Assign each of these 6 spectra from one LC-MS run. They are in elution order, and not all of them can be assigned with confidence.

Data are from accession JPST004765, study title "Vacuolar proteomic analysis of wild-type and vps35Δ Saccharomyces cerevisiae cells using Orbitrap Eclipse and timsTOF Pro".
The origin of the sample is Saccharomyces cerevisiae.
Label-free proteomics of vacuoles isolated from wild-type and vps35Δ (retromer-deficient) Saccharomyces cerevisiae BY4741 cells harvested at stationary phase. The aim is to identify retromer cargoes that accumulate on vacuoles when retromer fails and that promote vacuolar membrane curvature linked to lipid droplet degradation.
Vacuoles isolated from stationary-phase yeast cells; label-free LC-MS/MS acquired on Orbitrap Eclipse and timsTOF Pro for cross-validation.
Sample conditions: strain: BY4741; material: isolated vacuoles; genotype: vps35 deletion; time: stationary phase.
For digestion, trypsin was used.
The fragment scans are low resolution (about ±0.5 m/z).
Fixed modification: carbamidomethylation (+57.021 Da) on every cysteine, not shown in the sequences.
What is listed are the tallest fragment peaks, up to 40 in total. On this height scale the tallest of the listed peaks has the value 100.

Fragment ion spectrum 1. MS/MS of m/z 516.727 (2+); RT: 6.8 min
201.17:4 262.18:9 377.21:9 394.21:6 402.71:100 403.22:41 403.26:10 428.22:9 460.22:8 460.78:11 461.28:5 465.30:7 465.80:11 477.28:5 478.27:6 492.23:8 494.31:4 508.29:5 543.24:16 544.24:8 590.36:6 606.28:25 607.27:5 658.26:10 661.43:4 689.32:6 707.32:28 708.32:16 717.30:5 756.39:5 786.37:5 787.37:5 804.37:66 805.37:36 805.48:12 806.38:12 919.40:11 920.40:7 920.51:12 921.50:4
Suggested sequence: LDPTNDDDK
Match confidence: 0.99
Molecular formula: C41H65N11O20
Theoretical neutral mass: 1031.4407 Da
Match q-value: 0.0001
Observed mass: 1031.439 Da
Order not fixed by the main ion series: D8-K9
Fragment ions: {"201.17": "a(2)", "262.18": "y(2)", "377.21": "y(3)", "402.71": "y(7)++", "460.22": "y(8)++", "492.23": "y(4)", "606.28": "y(5)", "607.27": "y(5) isotope", "689.32": "y(6)-H2O", "707.32": "y(6)", "708.32": "y(6) isotope", "786.37": "y(7)-H2O", "787.37": "y(7)-NH3", "804.37": "y(7)", "805.37": "y(7) isotope", "919.40": "y(8)", "920.40": "y(8) isotope"}

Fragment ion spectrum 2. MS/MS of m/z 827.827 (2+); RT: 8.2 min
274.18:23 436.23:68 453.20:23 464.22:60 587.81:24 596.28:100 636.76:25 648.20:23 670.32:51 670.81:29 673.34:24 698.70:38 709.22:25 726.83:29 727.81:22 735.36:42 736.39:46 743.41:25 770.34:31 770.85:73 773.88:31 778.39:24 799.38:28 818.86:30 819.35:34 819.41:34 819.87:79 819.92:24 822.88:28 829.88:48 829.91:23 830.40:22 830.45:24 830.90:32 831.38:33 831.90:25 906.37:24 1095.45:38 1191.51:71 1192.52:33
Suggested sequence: DSNFPDEDDDDSRK
Match confidence: 0.75
Observed mass: 1653.639 Da
Fragment ions: {"436.23": "a(4)", "464.22": "b(4)", "596.28": "y(10)++", "648.20": "a(6)", "726.83": "y(12)++", "735.36": "y(6)", "770.34": "y(13)++", "818.86": "parent-H2O++", "1191.51": "y(10)", "1192.52": "y(10) isotope"}

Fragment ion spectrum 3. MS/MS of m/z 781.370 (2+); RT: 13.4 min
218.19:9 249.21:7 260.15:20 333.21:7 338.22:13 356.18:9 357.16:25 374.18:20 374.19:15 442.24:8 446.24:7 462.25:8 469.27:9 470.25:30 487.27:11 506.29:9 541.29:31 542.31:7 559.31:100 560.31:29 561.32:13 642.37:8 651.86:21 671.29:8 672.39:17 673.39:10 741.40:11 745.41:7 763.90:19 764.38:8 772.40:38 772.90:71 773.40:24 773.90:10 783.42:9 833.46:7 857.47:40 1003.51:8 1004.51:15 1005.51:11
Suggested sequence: QMNLAM(+15.99)GQLPEDAK
Match confidence: 0.99
Molecular formula: C64H108N18O23S2
Theoretical neutral mass: 1560.7276 Da
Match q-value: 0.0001
Observed mass: 1560.725 Da
Order not fixed by the main ion series: Q1-M2, G7-Q8, A13-K14
Fragment ions: {"218.19": "y(2)", "260.15": "b(2)", "333.21": "y(3)", "356.18": "b(3)-H2O", "357.16": "b(3)-NH3", "374.18": "b(3)", "462.25": "y(4)", "469.27": "b(4)-H2O", "470.25": "b(4)-NH3", "487.27": "b(4)", "541.29": "b(5)-NH3", "559.31": "y(5)", "560.31": "y(5) isotope", "651.86": "y(12)++", "672.39": "y(6)", "745.41": "b(7)-NH3", "772.40": "parent-H2O++", "783.42": "y(7)-NH3", "857.47": "y(8)", "1003.51": "b(9)", "1004.51": "y(9)", "1005.51": "y(9) isotope"}

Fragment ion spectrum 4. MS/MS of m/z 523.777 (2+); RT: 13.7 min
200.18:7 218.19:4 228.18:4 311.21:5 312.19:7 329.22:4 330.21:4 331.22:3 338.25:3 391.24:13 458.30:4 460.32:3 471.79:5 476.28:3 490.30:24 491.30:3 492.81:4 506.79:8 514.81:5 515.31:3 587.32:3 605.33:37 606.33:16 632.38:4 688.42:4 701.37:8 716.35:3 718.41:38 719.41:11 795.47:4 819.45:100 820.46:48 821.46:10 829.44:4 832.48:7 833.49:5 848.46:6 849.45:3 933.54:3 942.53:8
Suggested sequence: NITLDVSER
Match confidence: 0.90
Molecular formula: C43H75N13O17
Theoretical neutral mass: 1045.5404 Da
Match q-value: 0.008
Observed mass: 1045.539 Da
Order not fixed by the main ion series: N1-I2, S7-R9
Fragment ions: {"200.18": "a(2)", "228.18": "b(2)", "311.21": "b(3)-H2O", "312.19": "b(3)-NH3", "329.22": "b(3)", "391.24": "y(3)", "490.30": "y(4)", "491.30": "y(4) isotope", "514.81": "parent-H2O++", "587.32": "y(5)-H2O", "605.33": "y(5)", "606.33": "y(5) isotope", "701.37": "y(6)-NH3", "718.41": "y(6)", "719.41": "y(6) isotope", "819.45": "y(7)", "820.46": "y(7) isotope"}

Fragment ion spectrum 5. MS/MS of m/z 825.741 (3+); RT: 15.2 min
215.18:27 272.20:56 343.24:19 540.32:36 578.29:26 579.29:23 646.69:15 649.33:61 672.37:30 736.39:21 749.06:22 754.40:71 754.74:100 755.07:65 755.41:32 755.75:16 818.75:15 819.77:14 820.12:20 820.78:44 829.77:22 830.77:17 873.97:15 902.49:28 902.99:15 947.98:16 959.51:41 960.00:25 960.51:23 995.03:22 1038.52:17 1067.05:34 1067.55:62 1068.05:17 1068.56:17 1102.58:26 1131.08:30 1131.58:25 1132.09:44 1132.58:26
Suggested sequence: TLGAGSANGPAVNEGRDIESDGFIK
Match confidence: 0.90
Molecular formula: C104H167N31O39
Theoretical neutral mass: 2474.2037 Da
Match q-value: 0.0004
Observed mass: 2474.201 Da
Order not fixed by the main ion series: T1-L2, P10-K25
Fragment ions: {"215.18": "b(2)", "272.20": "b(3)", "343.24": "b(4)", "540.32": "b(7)-H2O", "672.37": "b(8)", "754.74": "y(23)+++", "820.12": "parent-H2O+++", "873.97": "y(16)++", "902.49": "y(17)++", "959.51": "y(18)++", "995.03": "y(19)++", "1038.52": "y(20)++", "1067.05": "y(21)++", "1102.58": "y(22)++", "1131.08": "y(23)++"}

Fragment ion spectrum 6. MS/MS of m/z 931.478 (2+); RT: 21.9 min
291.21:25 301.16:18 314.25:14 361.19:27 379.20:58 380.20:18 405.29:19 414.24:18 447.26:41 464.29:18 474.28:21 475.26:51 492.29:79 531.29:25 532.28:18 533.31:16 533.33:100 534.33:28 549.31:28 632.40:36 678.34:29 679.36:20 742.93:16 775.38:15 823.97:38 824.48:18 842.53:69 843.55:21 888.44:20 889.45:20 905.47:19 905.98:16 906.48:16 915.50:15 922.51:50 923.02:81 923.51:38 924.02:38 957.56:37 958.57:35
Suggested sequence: none found
Observed mass: 1860.941 Da